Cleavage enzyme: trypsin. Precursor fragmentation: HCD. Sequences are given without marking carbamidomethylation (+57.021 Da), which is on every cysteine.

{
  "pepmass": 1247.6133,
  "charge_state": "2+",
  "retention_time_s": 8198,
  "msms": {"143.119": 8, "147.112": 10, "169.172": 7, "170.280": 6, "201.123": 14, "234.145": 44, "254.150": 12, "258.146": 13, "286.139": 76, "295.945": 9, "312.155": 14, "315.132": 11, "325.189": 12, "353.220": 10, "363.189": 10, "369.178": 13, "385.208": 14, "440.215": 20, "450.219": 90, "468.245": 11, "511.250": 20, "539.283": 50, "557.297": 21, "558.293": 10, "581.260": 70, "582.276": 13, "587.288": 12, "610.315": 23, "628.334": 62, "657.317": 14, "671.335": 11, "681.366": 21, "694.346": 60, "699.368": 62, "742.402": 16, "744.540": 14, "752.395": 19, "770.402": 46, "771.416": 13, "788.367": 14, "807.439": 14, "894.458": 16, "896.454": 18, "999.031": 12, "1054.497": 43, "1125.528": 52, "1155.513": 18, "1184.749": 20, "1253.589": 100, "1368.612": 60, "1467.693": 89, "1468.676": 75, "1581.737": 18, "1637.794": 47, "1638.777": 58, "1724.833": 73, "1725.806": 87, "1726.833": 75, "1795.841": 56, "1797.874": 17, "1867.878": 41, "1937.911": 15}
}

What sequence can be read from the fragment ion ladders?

A precursor at m/z 1247.6133 with charge 2+ means a neutral mass of 2493.212 Da.

Series: y; read from: C-terminus; start: water plus a proton (19.018):
y1 147.112: +128.094 = K
y2 234.145: +87.033 = S
y3 363.189: +129.044 = E
y4 450.219: +87.030 = S
y5 581.260: +131.041 = M
y6 694.346: +113.086 = L/I
y7 807.439: +113.093 = L/I
y8 894.458: +87.019 = S
y9 1054.497: +160.039 = C(+57.02)
y10 1125.528: +71.031 = A
y? 1253.589: +128.061 = a mass that would fit Q, or A + G
y? 1368.612: +115.023 = D
y? 1467.693: +99.081 = V
y? 1637.794: +170.101 = a mass that would fit A + V, or G + L/I
y? 1724.833: +87.039 = S
The last y ion falls 769.39 short of MH+, which corresponds to residues left unassigned

b series, N-terminal residue first, counted from a proton (1.007):
b? 286.139: +285.132 = a mass that would fit E + R, or V + W
b? 385.208: +99.069 = V
b? 557.297: +172.089 = a mass that would fit A + T
b? 628.334: +71.037 = A
b? 699.368: +71.034 = A
b? 770.402: +71.034 = A

So far the sequence reads (285.132 Da)V(172.089 Da)AAAS(170.101 Da)VD(128.061 Da)ACSLLMSESK, with masses in place of the unread parts. L is written for L/I.

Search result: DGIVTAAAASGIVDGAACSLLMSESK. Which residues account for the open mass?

- DGI: calculated 285.132, observed 285.132
- TA: calculated 172.085, observed 172.089
- GI: calculated 170.106, observed 170.101
- GA: calculated 128.059, observed 128.061
Calculated mass 2493.209 Da; observed 2493.212 Da.

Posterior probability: 99%
Annotated peaks:
* 147.112 = y1+
* 234.145 = y2+
* 363.189 = y3+
* 450.219 = y4+
* 581.260 = y5+
* 694.346 = y6+
* 807.439 = y7+
* 894.458 = y8+
* 1054.497 = y9+
* 1125.528 = y10+
* 1253.589 = y12+
* 1368.612 = y13+
* 1467.693 = y14+
* 1637.794 = y16+
* 1724.833 = y17+
* 1795.841 = y18+
* 1937.911 = y20+
* 286.139 = b3+
* 385.208 = b4+
* 557.297 = b6+
* 628.334 = b7+
* 699.368 = b8+
* 770.402 = b9+
* 468.245 = b5-H2O+
* 539.283 = b6-H2O+
* 610.315 = b7-H2O+
* 681.366 = b8-H2O+
* 752.395 = b9-H2O+
* 896.454 = b11-H2O+
* 258.146 = a3+
* 201.123 = internal VT
* 315.132 = internal DGAA